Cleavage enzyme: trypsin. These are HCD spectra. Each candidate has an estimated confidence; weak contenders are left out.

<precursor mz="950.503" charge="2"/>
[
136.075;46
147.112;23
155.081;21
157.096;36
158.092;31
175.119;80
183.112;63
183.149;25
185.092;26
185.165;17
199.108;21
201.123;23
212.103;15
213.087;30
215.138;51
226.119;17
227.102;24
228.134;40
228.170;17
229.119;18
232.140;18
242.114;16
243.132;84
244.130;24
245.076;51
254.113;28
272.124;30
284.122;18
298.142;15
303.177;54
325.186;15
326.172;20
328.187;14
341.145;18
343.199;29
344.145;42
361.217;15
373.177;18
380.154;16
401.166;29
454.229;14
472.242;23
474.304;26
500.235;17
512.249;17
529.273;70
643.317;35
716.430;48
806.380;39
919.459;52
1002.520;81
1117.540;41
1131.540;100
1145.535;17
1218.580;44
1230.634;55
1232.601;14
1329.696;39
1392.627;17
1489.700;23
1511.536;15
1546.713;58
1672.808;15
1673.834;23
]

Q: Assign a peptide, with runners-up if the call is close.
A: VKDEVVLDGNDIELVSR, probability 99%

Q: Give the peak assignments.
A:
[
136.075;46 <?>
147.112;23 <?>
155.081;21 <?>
157.096;36 <?>
158.092;31 <y1-NH3>
175.119;80 <y1>
183.112;63 <?>
183.149;25 <?>
185.092;26 <?>
185.165;17 <?>
199.108;21 <?>
201.123;23 <?>
212.103;15 <?>
213.087;30 <?>
215.138;51 <?>
226.119;17 <?>
227.102;24 <?>
228.134;40 <?>
228.170;17 <b2>
229.119;18 <?>
232.140;18 <?>
242.114;16 <?>
243.132;84 <?>
244.130;24 <?>
245.076;51 <?>
254.113;28 <?>
272.124;30 <?>
284.122;18 <?>
298.142;15 <?>
303.177;54 <?>
325.186;15 <b3-H2O>
326.172;20 <b3-NH3>
328.187;14 <int EVV>
341.145;18 <?>
343.199;29 <b3>
344.145;42 <int DEV>
361.217;15 <y3>
373.177;18 <?>
380.154;16 <?>
401.166;29 <?>
454.229;14 <b4-H2O>
472.242;23 <b4>
474.304;26 <y4>
500.235;17 <?>
512.249;17 <?>
529.273;70 <?>
643.317;35 <?>
716.430;48 <y6>
806.380;39 <?>
919.459;52 <?>
1002.520;81 <y9>
1117.540;41 <y10>
1131.540;100 <?>
1145.535;17 <?>
1218.580;44 <?>
1230.634;55 <y11>
1232.601;14 <?>
1329.696;39 <y12>
1392.627;17 <?>
1489.700;23 <?>
1511.536;15 <?>
1546.713;58 <?>
1672.808;15 <?>
1673.834;23 <?>
]

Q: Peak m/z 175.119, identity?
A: m/z 175.119 is labelled y1, which refers to the last residue (R), charge 1+.